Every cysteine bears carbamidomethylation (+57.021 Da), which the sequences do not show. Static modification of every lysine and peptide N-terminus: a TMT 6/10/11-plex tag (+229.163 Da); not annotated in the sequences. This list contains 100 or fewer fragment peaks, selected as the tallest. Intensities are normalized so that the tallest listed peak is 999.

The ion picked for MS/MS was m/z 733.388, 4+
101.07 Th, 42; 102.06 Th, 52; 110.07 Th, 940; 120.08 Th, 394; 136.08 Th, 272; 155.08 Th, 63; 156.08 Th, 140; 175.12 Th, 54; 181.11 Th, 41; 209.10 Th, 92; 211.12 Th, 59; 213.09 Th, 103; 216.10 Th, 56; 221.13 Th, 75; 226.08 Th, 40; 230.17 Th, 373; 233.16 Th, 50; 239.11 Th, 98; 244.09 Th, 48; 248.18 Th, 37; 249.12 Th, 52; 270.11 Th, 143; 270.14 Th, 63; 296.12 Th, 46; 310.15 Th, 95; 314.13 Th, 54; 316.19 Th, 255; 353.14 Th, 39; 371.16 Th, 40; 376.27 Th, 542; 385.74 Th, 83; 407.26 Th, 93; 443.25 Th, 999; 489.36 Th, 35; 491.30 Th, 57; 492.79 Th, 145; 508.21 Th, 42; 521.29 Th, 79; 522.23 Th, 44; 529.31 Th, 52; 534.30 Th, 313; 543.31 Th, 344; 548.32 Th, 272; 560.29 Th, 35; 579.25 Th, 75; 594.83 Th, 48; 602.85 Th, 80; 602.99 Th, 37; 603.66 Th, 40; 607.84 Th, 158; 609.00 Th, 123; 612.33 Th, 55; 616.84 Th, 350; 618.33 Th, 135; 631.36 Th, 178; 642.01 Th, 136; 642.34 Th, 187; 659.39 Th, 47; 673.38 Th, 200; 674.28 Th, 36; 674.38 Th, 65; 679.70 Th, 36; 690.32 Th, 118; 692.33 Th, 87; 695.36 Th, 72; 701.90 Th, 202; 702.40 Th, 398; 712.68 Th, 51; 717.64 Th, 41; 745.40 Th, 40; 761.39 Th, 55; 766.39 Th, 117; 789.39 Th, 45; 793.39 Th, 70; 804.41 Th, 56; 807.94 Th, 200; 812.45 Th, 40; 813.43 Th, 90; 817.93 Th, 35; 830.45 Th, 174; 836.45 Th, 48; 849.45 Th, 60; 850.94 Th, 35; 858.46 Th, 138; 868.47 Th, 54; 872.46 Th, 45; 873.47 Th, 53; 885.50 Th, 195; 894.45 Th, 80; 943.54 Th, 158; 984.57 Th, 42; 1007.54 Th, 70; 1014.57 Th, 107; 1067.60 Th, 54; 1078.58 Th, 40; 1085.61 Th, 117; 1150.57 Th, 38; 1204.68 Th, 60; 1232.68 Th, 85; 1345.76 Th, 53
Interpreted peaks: y1 +K (376.27); y2 +D (491.30); y3 +G (548.32); y4 +M[+15.9949] (695.36); y5 +A (766.39); y6 +Q (894.45); y7 +I (1007.54); y8 +A (1078.58); y13++ (793.39); b5++ (385.74); b6 +D (885.50); b6++ (443.25); b7 +V (984.57); b7++ (492.79); b8 +T (1085.61); b8++ (543.31); b9 +F (1232.68); b9++ (616.84); b10 +I (1345.76); b10++ (673.38); b11++ +G (701.90); b13++ +PD (807.94); b14++ +T (858.46); b15+++ +H (618.33); b16+++ +A (642.01); b17+++ +I (679.70); y4-CH4SO (631.36); y5-CH4SO (702.40); y6-CH4SO (830.45); y7-CH4SO (943.54); y8-CH4SO (1014.57); y13-CH4SO++ (761.39); b6-NH3 (868.47); b8-H2O (1067.60); b8-H2O++ (534.30); b9-H2O++ (607.84); b14-H2O++ (849.45); a9 (1204.68); int. GP (155.08); int. HA-CO (181.11); int. HA (209.10); int. TH-CO (211.12); int. PD (213.09); int. TF-CO (221.13); int. TH (239.11); int. TF (249.12); int. GPD (270.11); int. PDT-H2O (296.12); int. THA (310.15); int. PDT (314.13); int. GPDT (371.16); int. PDTHA (522.23); Q immonium (101.07); E immonium (102.06); H immonium (110.07); F immonium (120.08); tag ion (230.17); b16+++ 13C (642.34)
First choice: RLAAEDVTFIGPDTHAIQAM[+15.9949]GDK, probability 99%
Modified residues: oxidation on M20
Chemical formula: C122[13C]8H210N32[15N]2O40S
Theoretical neutral mass: 2929.5373 Da
Intensity explained: 77%
Bonds covered: 17 of 22
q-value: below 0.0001
From protein: Propionyl-CoA carboxylase alpha chain, mitochondrial (Pcca, Q91ZA3)
Position in protein: 151-173
Organism: Mus musculus
Measured neutral mass: 2929.523 Da
Order not fixed by the main ion series: R1-E5, P12-D13

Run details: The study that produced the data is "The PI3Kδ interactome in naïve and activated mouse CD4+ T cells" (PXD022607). The analysed material came from Mus musculus. Streptavidin pull-down of p110δ-AviTag or control from lysates; in-gel trypsin digestion; TMT10plex labelling; high-pH reversed-phase fractionation; nLC-MS/MS on Q Exactive Plus with HCD. Experimental condition: material: CD4+ T cell blasts; extract: streptavidin affinity purification; mixed: p110δ-AviTag vs control pull-down, unstimulated vs TCR-stimulated. Proteins were digested with trypsin. The instrument was Q Exactive Plus, and the fragmentation method was HCD.